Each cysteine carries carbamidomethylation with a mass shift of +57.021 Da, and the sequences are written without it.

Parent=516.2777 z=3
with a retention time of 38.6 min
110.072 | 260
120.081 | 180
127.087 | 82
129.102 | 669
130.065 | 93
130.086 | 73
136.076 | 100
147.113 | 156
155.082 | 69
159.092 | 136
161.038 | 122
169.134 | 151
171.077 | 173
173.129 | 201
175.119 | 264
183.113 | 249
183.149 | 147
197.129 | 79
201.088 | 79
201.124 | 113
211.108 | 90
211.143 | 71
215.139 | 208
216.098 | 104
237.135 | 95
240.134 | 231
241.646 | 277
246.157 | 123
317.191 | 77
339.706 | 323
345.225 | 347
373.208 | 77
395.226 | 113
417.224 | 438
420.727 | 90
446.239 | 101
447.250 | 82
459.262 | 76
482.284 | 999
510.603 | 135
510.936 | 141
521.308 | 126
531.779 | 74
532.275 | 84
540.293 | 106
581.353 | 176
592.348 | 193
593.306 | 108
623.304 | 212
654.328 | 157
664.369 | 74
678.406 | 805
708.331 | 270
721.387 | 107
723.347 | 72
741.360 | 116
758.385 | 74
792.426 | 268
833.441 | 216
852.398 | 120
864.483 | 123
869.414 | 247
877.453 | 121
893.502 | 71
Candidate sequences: {"[-17.0265]-QVEKWSQPVHVAR": 0.99}
Modified residues: cyclisation to pyroglutamate on the N-terminus | Molecular formula: C70H107N21O19 | Order taken from the database: Q1-V2, E3-K4
Matched peaks: 482.284 y4; 678.406 y6; 345.225 y3; 339.706 y6++; 241.646 y4++; 175.119 y1; 110.072 imm(H); 183.113 a2; 869.414 b7; 581.353 y5; 654.328 b5; 169.134 PV-CO internal; 510.936 precursor-NH3+++ 13C; 159.092 imm(W); 510.603 precursor-NH3+++; 246.157 y2; 852.398 b7-NH3; 741.360 b6; 395.226 y7-NH3++; 540.293 y9++; 216.098 SQ internal; 237.135 VH internal; 211.108 b2; 447.250 y8++; 197.129 PV internal; 531.779 y9-NH3++; 723.347 b6-H2O; 893.502 y8

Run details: Sample from Homo sapiens. The digesting enzyme was trypsin. Fragmented by HCD.